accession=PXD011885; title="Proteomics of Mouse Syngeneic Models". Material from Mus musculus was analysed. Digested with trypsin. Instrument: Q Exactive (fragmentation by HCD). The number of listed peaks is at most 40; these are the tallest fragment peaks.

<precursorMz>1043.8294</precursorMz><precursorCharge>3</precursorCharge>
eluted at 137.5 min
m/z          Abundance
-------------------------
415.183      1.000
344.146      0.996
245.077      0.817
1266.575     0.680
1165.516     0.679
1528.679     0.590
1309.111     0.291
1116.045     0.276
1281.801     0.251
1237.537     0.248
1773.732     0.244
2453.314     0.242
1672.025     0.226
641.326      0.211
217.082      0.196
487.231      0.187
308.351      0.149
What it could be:
  DEVAVC(cam)NLASLALNMYVTPEHTYDFEK	60%
  anything else	40%
Identified fragments:
a2: 217.082
b2: 245.077
b3: 344.146
b4: 415.183
VC(cam)NL internal: 487.231
y9: 1165.516
y10: 1266.575